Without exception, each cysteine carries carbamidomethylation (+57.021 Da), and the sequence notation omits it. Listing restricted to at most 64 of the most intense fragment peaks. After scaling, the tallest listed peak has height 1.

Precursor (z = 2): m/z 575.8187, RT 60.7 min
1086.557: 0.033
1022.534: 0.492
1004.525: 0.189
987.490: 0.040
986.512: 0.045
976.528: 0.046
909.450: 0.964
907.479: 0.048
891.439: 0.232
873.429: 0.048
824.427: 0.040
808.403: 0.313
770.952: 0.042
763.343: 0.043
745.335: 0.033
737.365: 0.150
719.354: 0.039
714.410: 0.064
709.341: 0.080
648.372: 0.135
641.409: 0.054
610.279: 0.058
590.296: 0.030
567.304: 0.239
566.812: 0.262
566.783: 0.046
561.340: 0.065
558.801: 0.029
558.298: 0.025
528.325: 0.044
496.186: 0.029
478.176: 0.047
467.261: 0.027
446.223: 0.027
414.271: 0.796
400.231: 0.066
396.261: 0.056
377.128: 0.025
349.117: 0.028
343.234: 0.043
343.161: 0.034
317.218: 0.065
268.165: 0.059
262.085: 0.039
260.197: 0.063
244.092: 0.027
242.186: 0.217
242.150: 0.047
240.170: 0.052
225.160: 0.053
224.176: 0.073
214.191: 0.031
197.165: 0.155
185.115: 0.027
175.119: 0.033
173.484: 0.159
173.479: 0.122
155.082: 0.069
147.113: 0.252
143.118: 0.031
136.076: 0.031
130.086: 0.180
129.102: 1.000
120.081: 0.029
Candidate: KLTCSFPGIK, 99%
PTMs: only the fixed ones | Molecular formula: C52H87N13O14S | Theoretical neutral mass: 1149.6216 Da | Share of listed intensity explained: 81% | Backbone bonds with an ion: 9 of 9 | Source protein: Phosphoribulokinase, chloroplastic (PRKA, P19824) | Organism: Chlamydomonas reinhardtii | Order not shown by the fragments: none
Peak annotations:
- F immonium, 120.081
- y1-H2O, 129.102
- y1-NH3, 130.086
- y1, 147.113
- int. PG, 155.082
- a2, 214.191
- b2-H2O, 224.176
- b2-NH3, 225.160
- b2, 242.186
- y2, 260.197
- int. TC, 262.085
- int. PGI, 268.165
- y3, 317.218
- b3, 343.234
- int. TCS, 349.117
- y4-H2O, 396.261
- y4, 414.271
- b8++, 446.223
- int. TCSF, 496.186
- y5, 561.340
- precursor-H2O++, 566.812
- precursor-NH3++, 567.304
- b5, 590.296
- y6, 648.372
- b6-H2O, 719.354
- b6, 737.365
- y7, 808.403
- b8-H2O, 873.429
- b8, 891.439
- y8, 909.450
- a9, 976.528
- b9-H2O, 986.512
- b9-NH3, 987.490
- b9, 1004.525
- y9, 1022.534

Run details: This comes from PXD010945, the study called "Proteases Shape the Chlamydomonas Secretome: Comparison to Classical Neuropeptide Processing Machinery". Biological source: Chlamydomonas reinhardtii. The sample: material: soluble secretome of mating gametes; extract: SDS-PAGE gel slice, tryptic digest. Digestion protease: trypsin. Instrument = Orbitrap Fusion; fragmentation = HCD.